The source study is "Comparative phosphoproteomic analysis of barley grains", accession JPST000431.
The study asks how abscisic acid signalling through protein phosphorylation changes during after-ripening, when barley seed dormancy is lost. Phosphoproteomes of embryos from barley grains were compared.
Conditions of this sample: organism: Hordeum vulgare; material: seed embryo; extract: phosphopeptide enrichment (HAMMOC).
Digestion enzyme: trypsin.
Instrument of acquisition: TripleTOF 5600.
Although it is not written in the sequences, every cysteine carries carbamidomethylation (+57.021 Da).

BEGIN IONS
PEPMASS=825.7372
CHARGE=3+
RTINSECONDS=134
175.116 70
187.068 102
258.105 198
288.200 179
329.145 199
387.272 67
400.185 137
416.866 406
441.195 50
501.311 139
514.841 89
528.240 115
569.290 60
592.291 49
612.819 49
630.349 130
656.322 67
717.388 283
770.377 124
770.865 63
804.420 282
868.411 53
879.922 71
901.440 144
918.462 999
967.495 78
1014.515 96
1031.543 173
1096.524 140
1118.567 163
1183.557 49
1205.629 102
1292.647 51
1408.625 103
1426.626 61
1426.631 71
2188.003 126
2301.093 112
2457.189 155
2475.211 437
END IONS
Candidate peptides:
1. DAAAAQKPDVESSSSINSSENVLR (0.99)
Modifications: none | Theoretical neutral mass: 2474.1885 Da | Cleavages seen: 20 of 23 | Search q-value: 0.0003
Fragment ions: y1 at 175.12; y2 at 288.20; y3 at 387.27; y4 at 501.31; y5 at 630.35; y6 at 717.39; y7 at 804.42; y8 at 918.46; y9 at 1031.54; y10 at 1118.57; y11 at 1205.63; y12 at 1292.65; b2 at 187.07; b3 at 258.11; b4 at 329.15; b5 at 400.19; b6 at 528.24; b9 at 868.41; b10 at 967.50; b11 at 1096.52; b12 at 1183.56; b12^2+ at 592.29; b18^2+ at 879.92; b22 at 2188.00; b23 at 2301.09; y8-NH3 at 901.44; y9-NH3 at 1014.52; b15-H2O at 1426.63; b16-H2O^2+ at 770.38; b16-NH3^2+ at 770.87; internal PDVE at 441.20